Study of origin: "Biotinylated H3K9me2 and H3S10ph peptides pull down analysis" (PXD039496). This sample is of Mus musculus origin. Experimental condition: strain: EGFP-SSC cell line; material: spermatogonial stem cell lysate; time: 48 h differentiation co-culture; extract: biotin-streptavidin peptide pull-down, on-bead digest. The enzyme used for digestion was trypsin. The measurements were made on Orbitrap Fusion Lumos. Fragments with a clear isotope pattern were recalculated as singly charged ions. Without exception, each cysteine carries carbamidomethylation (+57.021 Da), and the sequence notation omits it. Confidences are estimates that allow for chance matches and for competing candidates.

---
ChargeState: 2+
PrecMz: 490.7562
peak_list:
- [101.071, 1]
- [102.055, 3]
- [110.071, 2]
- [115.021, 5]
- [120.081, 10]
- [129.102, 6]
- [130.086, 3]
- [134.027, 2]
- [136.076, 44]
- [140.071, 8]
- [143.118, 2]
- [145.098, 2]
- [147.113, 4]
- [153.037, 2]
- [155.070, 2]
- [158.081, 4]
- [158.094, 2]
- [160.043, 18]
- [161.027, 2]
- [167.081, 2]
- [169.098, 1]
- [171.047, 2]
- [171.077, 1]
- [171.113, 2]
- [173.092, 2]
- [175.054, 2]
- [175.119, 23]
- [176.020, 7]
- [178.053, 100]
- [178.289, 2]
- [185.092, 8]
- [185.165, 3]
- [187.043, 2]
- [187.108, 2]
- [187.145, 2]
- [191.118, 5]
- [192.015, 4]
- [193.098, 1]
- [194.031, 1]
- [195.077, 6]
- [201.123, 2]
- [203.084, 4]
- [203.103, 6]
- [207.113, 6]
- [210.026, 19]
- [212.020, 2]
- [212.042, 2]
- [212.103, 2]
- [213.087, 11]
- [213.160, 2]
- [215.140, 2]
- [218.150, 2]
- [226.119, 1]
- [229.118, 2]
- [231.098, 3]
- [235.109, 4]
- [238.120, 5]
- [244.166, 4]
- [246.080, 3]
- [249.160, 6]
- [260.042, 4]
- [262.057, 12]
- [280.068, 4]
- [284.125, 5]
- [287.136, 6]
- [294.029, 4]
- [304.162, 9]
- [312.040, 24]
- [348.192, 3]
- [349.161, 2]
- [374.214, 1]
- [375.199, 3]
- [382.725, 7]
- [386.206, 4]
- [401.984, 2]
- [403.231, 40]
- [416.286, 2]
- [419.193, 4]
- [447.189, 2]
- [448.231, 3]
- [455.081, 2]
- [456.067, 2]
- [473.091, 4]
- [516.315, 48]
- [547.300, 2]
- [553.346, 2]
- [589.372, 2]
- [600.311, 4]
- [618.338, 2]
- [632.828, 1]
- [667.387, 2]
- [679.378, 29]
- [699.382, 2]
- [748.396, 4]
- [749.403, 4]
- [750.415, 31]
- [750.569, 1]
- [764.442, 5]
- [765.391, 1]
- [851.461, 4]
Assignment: ETAYIVER
Chance of being right: 0.99
Elemental formula: C43H69N11O15; Protein match: Bcl-2-associated transcription factor 1 (Bclaf1, Q8K019); Species: Mus musculus; Order not fixed by the main ion series: none
Annotated peaks: 175.12 = y1, 304.16 = y2, 403.23 = y3, 516.32 = y4, 679.38 = y5, 750.42 = y6, 851.46 = y7, 231.10 = b2, 158.09 = y1-NH3, 287.14 = y2-NH3, 386.21 = y3-NH3, 213.09 = b2-H2O, 284.13 = b3-H2O, 447.19 = b4-H2O, 102.06 = a1, 203.10 = a2, 348.19 = int AYI, 136.08 = imm Y